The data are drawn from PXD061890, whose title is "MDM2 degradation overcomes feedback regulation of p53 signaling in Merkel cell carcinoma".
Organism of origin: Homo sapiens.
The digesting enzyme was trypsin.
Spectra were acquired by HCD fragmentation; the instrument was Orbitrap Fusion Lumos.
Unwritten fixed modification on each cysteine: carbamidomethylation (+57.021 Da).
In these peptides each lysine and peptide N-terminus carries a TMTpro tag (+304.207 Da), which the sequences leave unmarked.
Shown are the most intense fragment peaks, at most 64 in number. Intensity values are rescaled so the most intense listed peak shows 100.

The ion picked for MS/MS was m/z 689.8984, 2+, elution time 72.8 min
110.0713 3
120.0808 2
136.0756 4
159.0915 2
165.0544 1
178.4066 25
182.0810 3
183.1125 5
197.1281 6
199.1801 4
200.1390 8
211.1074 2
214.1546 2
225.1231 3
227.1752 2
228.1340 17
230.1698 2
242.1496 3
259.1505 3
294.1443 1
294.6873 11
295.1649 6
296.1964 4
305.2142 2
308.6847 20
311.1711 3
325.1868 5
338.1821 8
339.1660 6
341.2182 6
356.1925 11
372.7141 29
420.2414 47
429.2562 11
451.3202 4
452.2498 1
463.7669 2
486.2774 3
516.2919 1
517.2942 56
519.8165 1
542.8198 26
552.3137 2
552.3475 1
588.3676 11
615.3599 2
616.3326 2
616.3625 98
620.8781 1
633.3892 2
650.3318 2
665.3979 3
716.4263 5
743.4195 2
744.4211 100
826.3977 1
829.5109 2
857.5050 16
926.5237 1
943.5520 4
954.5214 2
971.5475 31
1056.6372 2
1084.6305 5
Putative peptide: DPVQLNLLY (confidence 99%)
Modified residues: only the fixed ones
Molecular formula: C58[13C]7H104N12[15N]2O18
Calculated monoisotopic mass: 1377.7829 Da
Matched intensity: 70%
Bond coverage: 8 of 8
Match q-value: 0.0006
Measured neutral mass: 1377.782 Da
Specificity: one end was not made by the enzyme
Order not shown by the fragments: none
Peaks accounted for:
ion	m/z
imm(Y)	136.08
y1	182.08
int(PV)	197.13
int(LL-CO)	199.18
int(VQ-CO)	200.14
int(QL-CO)	214.15
int(LL)	227.18
int(VQ)	228.13
int(QL)	242.15
y2	295.16
tag ion	305.21
int(PVQ)	325.19
int(VQL)	341.22
int(QLN)	356.19
b1	420.24
b2	517.29
int(PVQLN)	552.31
a3	588.37
b3	616.36
int(PVQLNL)	665.40
a4	716.43
b4	744.42
a5	829.51
b5	857.51
a6	943.55
b6-NH3	954.52
b6	971.55
a7	1056.64
b7	1084.63